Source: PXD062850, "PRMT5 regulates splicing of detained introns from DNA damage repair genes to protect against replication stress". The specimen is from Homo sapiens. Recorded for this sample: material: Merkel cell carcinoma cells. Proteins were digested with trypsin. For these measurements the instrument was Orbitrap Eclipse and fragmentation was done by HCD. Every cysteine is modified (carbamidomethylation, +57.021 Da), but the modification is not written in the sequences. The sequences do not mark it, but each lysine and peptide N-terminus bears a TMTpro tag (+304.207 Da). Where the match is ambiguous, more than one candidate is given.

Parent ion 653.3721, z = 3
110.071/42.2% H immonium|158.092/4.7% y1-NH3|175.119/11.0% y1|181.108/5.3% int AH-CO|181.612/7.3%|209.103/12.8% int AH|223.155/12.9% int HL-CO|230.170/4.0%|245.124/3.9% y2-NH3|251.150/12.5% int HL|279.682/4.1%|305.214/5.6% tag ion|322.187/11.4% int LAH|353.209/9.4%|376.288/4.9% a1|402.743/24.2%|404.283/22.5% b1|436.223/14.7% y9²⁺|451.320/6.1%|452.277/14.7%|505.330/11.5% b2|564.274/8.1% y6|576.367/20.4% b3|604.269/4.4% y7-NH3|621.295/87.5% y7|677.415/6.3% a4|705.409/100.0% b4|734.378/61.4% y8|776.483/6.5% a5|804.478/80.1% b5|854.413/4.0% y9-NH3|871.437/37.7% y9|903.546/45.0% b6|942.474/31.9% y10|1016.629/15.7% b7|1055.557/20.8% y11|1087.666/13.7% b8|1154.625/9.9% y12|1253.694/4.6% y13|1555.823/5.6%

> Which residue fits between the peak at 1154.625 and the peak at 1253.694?
Gap of 99.069 observed, consistent with residue mass 99.068 for valine (V).

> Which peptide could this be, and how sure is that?
VTAEVVLAHLGGGSTSR
Confidence in the match: 99%